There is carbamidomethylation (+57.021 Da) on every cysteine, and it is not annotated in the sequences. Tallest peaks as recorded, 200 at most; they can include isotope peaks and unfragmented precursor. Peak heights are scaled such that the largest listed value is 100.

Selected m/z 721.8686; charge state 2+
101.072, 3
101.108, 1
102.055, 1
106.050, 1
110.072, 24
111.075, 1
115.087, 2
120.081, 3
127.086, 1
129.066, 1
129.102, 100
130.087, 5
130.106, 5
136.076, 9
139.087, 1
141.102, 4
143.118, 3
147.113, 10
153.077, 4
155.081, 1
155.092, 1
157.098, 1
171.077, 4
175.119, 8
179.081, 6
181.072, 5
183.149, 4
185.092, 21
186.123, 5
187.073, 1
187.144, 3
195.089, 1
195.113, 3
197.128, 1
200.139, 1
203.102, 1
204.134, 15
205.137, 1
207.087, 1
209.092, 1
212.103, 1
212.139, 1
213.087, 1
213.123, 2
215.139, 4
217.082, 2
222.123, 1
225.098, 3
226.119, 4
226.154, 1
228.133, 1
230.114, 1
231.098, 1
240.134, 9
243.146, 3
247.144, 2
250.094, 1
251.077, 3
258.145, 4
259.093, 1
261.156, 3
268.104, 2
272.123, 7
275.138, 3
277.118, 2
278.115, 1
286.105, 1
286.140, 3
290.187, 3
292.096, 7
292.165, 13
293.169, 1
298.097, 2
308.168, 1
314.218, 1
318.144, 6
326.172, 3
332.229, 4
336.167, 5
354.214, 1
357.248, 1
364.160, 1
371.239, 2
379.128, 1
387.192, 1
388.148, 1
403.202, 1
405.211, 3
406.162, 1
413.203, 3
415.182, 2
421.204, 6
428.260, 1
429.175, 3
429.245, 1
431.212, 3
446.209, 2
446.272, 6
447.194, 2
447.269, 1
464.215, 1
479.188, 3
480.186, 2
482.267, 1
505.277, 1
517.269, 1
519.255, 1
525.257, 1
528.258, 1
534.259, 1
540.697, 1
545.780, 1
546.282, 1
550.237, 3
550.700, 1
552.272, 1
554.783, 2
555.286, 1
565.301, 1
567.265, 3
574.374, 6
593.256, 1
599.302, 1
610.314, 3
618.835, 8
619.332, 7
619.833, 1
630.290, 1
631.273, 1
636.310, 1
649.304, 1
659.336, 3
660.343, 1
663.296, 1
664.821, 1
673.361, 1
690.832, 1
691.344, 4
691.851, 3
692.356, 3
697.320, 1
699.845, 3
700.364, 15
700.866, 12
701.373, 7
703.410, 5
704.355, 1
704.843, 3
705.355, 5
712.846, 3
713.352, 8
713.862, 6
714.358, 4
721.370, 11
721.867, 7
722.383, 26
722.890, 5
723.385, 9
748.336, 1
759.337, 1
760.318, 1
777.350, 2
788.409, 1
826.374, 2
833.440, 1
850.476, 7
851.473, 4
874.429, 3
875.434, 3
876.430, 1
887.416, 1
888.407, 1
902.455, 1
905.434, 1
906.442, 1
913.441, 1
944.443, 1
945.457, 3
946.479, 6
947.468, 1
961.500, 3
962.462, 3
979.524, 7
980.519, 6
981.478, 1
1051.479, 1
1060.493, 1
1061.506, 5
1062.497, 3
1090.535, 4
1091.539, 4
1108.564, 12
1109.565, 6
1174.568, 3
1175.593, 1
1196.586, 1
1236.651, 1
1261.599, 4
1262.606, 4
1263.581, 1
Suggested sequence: [Carbamyl]-YKEEFEKNKGK, 99%
Modifications: carbamylation on the N-terminus
Molecular formula: C64H99N17O21
Precursor error: +1.7 ppm
Bonds covered: 9 of 10
From protein: LIM and SH3 domain protein 1 (LASP1, Q14847)
Position in protein: 86-96
Species: Homo sapiens
Fragment ions:
ion	m/z
imm K	101.11
imm E	102.06
imm F	120.08
y1-H2O	129.10
y1-NH3	130.09
y1-H2O isotope	130.11
imm Y	136.08
y1	147.11
a1	179.08
y2-H2O	186.12
y2	204.13
y2 isotope	205.14
y3-H2O	314.22
b2-NH3	318.14
y3	332.23
int(KNK)	371.24
int(EEF-H2O)	388.15
int(FEK)	405.21
int(EEF)	406.16
y4-H2O	428.26
y4-NH3	429.25
y4	446.27
b3	464.22
int(FEKN)	519.26
int(KEEF)	534.26
y9-H2O++	545.78
y9++	554.78
y9++ isotope	555.29
b4	593.26
y10-NH3++	610.31
y10++	618.84
y10++ isotope	619.33
y10++ 2nd isotope	619.83
y6	703.41
precursor-NH3++	713.35
precursor++	721.87
y7	850.48
y7 isotope	851.47
y8	979.52
y8 isotope	980.52
y9-NH3	1091.54
y9	1108.56
y9 isotope	1109.57
y10	1236.65

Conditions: Material from Homo sapiens was analysed. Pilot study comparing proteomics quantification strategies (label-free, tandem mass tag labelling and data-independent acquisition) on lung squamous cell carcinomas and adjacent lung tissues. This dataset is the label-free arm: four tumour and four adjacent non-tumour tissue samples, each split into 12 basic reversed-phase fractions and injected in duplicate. Recorded for this sample: material: lung tissue; clinical group: lung squamous cell carcinoma tumor; method: label-free LC-MS/MS, Q Exactive, basic reversed-phase fractionation; fraction: bRPLC fraction 01. Proteolysis was carried out with trypsin. Frag. method: HCD.